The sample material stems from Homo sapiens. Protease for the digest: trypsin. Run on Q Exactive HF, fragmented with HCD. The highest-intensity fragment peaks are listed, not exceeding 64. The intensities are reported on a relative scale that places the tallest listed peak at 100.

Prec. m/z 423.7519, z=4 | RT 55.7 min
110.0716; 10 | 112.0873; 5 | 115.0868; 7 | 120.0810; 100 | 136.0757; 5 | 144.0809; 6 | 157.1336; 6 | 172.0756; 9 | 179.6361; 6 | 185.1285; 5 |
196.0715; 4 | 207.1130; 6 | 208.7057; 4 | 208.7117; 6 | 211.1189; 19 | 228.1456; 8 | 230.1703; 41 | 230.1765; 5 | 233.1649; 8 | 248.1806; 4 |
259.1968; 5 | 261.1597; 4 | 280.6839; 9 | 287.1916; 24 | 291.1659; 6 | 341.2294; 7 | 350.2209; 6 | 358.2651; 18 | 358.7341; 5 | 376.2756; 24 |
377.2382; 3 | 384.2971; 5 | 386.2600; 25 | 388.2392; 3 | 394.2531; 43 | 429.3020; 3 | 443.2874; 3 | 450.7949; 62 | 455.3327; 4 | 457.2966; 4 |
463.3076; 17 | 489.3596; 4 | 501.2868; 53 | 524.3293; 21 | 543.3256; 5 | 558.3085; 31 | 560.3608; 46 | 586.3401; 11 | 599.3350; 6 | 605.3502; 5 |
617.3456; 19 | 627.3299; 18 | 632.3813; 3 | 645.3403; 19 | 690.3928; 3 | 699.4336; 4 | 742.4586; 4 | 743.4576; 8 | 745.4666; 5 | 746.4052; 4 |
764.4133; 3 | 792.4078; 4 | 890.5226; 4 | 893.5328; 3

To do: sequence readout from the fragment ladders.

Precursor record: m/z 423.7519 | charge 4+ | neutral mass 1690.978 Da.

y ions, from the C-terminus, starting at water plus a proton (19.018):
y1 376.2756: +357.2578 = K(+229.16)
y2 463.3076: +87.0320 = S
y3 560.3608: +97.0532 = P
The gap from the last y ion to the whole peptide (MH+) is 1131.62, which corresponds to a gap, left open

b series, read from the N-terminus, starting from a proton (1.007):
b1 287.1916: +286.1843 = G with the terminal +229.16
b2 386.2600: +99.0684 = V
b3 501.2868: +115.0268 = D
b4 558.3085: +57.0217 = G
b5 645.3403: +87.0318 = S
b6 792.4078: +147.0675 = F

The complement of y 560.3608 lies 340.22 from b 792.4078: a gap, left open

That gives (tmt)-GVDGSF[gap 340.22]PSK(tmt); these steps do not settle the rest.

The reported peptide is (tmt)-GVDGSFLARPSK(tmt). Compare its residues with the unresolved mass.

340.22 Da is LAR, whose residues add up to 340.222.
Total: 1690.977 Da calculated, 1690.978 Da from the precursor.

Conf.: 0.99
Peak labels: y1 (376.2756) | y2 (463.3076) | y3 (560.3608) | y3^2+ (280.6839) | y4^2+ (358.7341) | y5^2+ (394.2531) | y6^2+ (450.7949) | y7^2+ (524.3293) | b1 (287.1916) | b2 (386.2600) | b3 (501.2868) | b4 (558.3085) | b5 (645.3403) | b6 (792.4078) | y4-NH3 (699.4336) | y4-NH3^2+ (350.2209) | b5-H2O (627.3299) | a1 (259.1968) | a2 (358.2651) | a5 (617.3456) | a6 (764.4133) | internal LA-CO (157.1336) | internal LA (185.1285) | internal AR (228.1456) | internal FL-CO (233.1649) | internal FL (261.1597) | internal LAR (341.2294) | R-NH3 immonium (112.0873) | F immonium (120.0810) | tag ion (230.1703)